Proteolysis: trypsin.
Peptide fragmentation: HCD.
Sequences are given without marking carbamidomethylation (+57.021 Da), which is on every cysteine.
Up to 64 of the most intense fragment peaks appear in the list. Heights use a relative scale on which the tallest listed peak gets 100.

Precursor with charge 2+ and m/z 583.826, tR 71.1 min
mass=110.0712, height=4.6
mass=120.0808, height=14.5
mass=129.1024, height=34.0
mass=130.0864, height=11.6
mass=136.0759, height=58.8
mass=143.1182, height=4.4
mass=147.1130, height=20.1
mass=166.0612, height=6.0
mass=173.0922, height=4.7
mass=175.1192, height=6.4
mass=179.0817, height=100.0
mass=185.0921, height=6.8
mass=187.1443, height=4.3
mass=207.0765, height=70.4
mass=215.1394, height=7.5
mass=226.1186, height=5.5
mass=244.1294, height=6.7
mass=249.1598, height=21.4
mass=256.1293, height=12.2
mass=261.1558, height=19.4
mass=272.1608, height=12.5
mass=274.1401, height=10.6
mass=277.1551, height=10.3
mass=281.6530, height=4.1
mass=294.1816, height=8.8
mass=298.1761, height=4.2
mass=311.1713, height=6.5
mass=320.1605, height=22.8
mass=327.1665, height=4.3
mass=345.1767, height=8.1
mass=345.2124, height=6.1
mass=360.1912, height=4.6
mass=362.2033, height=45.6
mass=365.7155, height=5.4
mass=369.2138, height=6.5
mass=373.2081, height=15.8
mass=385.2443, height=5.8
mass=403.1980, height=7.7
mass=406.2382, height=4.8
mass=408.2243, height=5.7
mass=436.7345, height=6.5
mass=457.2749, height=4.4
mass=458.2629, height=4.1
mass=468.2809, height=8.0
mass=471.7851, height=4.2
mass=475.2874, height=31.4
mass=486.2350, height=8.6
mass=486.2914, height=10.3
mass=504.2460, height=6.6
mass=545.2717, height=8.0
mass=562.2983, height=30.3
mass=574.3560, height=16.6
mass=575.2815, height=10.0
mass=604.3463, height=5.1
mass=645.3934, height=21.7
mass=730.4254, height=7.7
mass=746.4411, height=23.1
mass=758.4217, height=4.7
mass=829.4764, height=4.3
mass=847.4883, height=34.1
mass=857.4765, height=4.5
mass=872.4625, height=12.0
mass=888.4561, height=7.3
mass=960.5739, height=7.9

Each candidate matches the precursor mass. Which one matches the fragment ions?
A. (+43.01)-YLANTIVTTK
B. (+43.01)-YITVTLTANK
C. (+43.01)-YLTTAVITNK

C, (+43.01)-YLTTAVITNK.

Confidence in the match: confident
Assigned peaks: 129.1024 -> y1-H2O, 130.0864 -> y1-NH3, 136.0759 -> Imm-Y, 147.1130 -> y1, 173.0922 -> int. TA, 179.0817 -> a1, 187.1443 -> int. LT-CO, 207.0765 -> b1, 215.1394 -> int. LT, 244.1294 -> y2-NH3, 256.1293 -> int. TTA-H2O, 261.1558 -> y2, 272.1608 -> int. TAV, 274.1401 -> int. TTA, 320.1605 -> b2, 345.1767 -> y3-NH3, 362.2033 -> y3, 373.2081 -> int. TTAV, 385.2443 -> int. TAVI, 403.1980 -> b3-H2O, 457.2749 -> y4-H2O, 458.2629 -> y4-NH3, 471.7851 -> y9-H2O++, 475.2874 -> y4, 504.2460 -> b4-H2O, 574.3560 -> y5, 575.2815 -> b5-H2O, 645.3934 -> y6, 746.4411 -> y7, 829.4764 -> y8-H2O, 847.4883 -> y8, 960.5739 -> y9